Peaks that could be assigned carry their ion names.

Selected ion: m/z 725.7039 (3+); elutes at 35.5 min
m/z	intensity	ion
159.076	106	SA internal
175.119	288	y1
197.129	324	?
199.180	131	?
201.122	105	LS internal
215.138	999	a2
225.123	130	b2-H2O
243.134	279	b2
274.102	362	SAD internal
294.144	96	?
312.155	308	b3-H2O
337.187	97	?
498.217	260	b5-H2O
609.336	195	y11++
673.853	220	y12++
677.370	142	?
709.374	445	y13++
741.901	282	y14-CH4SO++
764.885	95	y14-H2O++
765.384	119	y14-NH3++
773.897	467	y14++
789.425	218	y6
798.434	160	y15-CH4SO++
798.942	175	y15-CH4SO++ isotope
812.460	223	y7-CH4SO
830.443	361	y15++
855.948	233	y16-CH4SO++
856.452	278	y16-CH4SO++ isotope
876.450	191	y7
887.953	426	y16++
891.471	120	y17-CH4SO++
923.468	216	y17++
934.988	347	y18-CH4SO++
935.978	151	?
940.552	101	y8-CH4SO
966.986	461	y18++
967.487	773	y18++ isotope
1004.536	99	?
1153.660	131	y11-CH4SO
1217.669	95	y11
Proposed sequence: ELSADLEAEGGVKSPEM(+15.99)LKR
Estimated confidence: 0.99
Modifications: oxidation on M17; Elemental formula: C91H155N25O34S; Calculated monoisotopic mass: 2174.0889 Da; Bond coverage: 11 of 19; Species: Aspergillus brasiliensis

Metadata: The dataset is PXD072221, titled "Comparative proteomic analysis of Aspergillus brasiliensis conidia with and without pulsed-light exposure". The material is from Aspergillus brasiliensis CBS 101740. Experimental condition: strain: CBS 101740; material: conidia; treatment: pulsed light; dose: 1.24 J/cm2. Enzyme used for proteolysis: trypsin. For these measurements the instrument was Q Exactive HF.